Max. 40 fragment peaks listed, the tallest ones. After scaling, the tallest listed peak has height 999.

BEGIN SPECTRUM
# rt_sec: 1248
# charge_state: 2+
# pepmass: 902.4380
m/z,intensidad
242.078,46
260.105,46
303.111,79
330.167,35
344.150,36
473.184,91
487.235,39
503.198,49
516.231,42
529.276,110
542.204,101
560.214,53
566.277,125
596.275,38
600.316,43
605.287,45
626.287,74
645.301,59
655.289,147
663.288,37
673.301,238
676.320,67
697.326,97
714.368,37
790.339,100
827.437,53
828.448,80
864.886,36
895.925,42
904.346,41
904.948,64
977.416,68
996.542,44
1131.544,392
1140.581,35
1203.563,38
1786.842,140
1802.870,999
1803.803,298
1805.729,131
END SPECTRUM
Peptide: C(+57.02)AAIIANLWNASQNEK at M+1
Match confidence: 75%
Measured neutral mass: 1802.861 Da (M+1 peak)
Ion assignments:
ion	m/z
y5	605.29
y6	676.32
y10	1203.56
b3	303.11
b5	529.28
b6	600.32
b7	714.37
b8	827.44
b7-NH3	697.33
prec	1802.87
b8 isotope	828.45

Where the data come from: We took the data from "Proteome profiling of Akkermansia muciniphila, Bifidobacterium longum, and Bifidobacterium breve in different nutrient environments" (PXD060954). The sample under study is from Akkermansia muciniphila ATCC BAA-835. Sample conditions: strain: ATCC BAA-835; treatment: monoculture; medium: BHI base medium; material: cell pellet; time: 24 h. enzyme=trypsin. These spectra were measured on timsTOF Pro.